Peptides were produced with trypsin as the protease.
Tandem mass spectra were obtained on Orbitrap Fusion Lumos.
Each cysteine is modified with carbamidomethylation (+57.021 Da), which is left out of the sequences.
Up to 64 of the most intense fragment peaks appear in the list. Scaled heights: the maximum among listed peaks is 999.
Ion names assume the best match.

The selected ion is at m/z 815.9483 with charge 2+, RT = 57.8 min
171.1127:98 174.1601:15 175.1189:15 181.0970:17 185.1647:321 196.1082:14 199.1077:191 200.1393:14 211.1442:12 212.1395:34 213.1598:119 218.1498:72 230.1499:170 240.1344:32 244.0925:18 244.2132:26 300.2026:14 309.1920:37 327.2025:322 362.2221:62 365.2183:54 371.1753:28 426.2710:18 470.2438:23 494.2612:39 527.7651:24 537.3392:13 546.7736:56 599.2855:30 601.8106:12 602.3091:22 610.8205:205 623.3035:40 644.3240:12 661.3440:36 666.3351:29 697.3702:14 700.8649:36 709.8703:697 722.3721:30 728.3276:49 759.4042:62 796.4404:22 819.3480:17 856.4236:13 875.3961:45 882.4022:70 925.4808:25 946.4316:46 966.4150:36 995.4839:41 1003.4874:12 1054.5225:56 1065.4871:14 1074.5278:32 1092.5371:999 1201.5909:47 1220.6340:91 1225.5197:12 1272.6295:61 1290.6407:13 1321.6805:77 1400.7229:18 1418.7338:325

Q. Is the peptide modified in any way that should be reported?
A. Negative.

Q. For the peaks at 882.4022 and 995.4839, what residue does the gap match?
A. They sit 113.0817 apart, and that matches leucine or isoleucine (L/I) (residue mass 113.0841).

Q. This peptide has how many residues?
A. Residue count: 14.

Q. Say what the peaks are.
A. 171.11 int PT-28; 181.10 int PT-18; 185.16 a2; 199.11 int PT; 200.14 y2-18; 211.14 int PL; 212.14 int TK-18; 213.16 b2; 218.15 y2; 230.15 int TK; 309.19 int PTK-18; 327.20 int PTK; 365.22 y3; 371.18 int PLC; 426.27 int VPTK; 470.24 int PLCV; 494.26 y4; 537.34 int PTKPL; 546.77 y9^2+; 599.29 int PLCVE; 601.81 y10-18^2+; 602.31 y10-17^2+; 610.82 y10^2+; 623.30 y5; 661.34 y11^2+; 697.37 int PTKPLC; 700.86 y12-18^2+; 709.87 y12^2+; 722.37 y6; 728.33 int PLCVEE; 759.40 y13^2+; 882.40 y7; 995.48 y8; 1074.53 y9-18; 1092.54 y9; 1220.63 y10; 1321.68 y11; 1400.72 y12-18; 1418.73 y12

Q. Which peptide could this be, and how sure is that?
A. IVPTKPLCVEEFAK, 99%

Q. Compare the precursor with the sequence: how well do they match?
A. The calculated value is m/z 815.9473, and the resulting error is +1.2 ppm.

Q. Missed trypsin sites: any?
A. Zero.